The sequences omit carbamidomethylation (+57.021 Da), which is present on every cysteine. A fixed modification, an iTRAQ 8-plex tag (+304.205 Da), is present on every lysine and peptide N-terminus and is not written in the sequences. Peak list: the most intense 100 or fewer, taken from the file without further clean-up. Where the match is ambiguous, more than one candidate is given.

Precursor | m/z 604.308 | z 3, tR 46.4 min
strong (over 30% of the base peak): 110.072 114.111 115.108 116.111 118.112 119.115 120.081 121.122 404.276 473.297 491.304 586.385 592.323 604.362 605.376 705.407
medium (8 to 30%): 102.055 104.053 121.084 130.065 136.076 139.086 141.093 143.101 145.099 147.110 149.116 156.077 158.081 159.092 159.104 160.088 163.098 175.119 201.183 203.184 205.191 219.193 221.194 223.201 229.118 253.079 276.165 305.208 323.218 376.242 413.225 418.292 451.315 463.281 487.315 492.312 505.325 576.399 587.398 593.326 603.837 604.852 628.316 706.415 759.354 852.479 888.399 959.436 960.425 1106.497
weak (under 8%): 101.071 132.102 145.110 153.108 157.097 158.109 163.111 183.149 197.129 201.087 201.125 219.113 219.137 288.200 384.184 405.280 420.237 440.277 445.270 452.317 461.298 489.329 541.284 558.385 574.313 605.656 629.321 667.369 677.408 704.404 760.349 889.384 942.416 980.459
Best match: ASELFAEMSQHTR
Probability: 99%
Matched intensity: 38%
Source protein: CMP-sialic acid transporter 1 (C7M84_000040, A0A3R7PSH5)
Fragment matches: 118.112 reporter, 114.111 reporter, 119.115 reporter, 592.323 b3, 116.111 reporter, 115.108 reporter, 121.122 reporter, 705.407 b4, 110.072 immonium H, 175.119 y1, 959.436 y8, 628.316 y5, 759.354 y6, 888.399 y7, 102.055 immonium E, 593.326 b3 M+1, 852.479 b5, 706.415 b4 M+1, 276.165 y2, 104.053 immonium M, 1106.497 y9, 463.281 b2, 413.225 y3, 101.071 immonium Q, 629.321 y5 M+1, 541.284 y4, 677.408 a4, 574.313 b3-H2O, 445.270 b2-H2O, 942.416 y8-NH3

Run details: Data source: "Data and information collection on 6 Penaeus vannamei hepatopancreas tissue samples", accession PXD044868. The material is from Penaeus vannamei. Sample conditions: material: hepatopancreas; treatment: white spot syndrome virus infection; time: 12 h post infection. The protease used was trypsin. The instrument used was Q Exactive HF.